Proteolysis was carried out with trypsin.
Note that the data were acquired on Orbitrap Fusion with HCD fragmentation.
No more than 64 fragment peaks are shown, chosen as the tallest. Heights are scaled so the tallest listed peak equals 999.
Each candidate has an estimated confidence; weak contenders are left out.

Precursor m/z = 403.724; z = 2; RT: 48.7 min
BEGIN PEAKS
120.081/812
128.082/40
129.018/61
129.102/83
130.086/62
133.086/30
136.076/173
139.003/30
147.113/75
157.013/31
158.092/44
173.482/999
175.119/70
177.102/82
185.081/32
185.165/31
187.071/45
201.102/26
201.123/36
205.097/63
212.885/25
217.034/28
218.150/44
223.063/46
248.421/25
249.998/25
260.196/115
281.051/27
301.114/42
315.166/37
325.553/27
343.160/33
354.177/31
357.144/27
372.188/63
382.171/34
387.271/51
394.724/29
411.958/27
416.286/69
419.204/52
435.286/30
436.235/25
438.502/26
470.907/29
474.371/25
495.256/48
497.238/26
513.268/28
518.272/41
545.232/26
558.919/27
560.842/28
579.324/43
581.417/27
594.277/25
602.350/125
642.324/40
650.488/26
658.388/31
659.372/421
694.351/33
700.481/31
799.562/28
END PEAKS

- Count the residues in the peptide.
  Residues: 8.

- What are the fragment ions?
  120.081,Imm-F
129.102,y1-H2O
130.086,y1-NH3
147.113,y1
177.102,a2
205.097,b2
260.196,y2
301.114,GGEG internal
343.160,GEGV internal
416.286,y4
602.350,y6
642.324,b7-H2O
659.372,y7

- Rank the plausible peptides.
  FGGEGVLK [98%]

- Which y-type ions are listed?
  y1, y2, y4, y6 and y7.

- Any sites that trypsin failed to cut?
  Zero missed sites.

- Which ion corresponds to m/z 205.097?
  The peak at m/z 205.097 is b2: the first 2 residues (FG), charge 1+.